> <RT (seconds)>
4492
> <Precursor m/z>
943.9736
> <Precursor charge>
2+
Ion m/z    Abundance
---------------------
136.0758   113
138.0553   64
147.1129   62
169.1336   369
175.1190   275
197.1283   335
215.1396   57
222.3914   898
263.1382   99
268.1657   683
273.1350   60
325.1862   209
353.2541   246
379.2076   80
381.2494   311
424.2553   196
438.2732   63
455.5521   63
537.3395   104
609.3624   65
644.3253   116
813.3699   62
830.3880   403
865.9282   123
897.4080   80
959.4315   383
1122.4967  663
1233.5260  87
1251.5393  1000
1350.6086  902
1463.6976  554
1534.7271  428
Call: GVPVALVEYEGEQHGFR (0.99)
PTMs: none
Calculated monoisotopic mass: 1885.9323 Da
Error: +0.2 ppm
Intensity explained: 79%
Bond coverage: 11 of 16
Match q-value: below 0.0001
Measured neutral mass: 1885.933 Da
Assigned peaks:
  1251.5393 y10
  1350.6086 y11
  268.1657 int. PVA
  1122.4967 y9
  1463.6976 y12
  1534.7271 y13
  830.3880 y7
  959.4315 y8
  169.1336 int. VP-CO
  197.1283 int. VP
  381.2494 int. PVAL
  175.1190 y1
  424.2553 b5
  865.9282 y15^2
  644.3253 y5
  136.0758 imm Y
  537.3395 b6
  1233.5260 y10-H2O
  379.2076 y3
  609.3624 int. PVALVE
  813.3699 y7-NH3

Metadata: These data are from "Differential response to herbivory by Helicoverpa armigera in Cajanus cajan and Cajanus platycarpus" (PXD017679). The analysed material came from Cajanus cajan. The sample: material: leaf. Enzyme used for proteolysis: trypsin. The measurements were made on Q Exactive HF.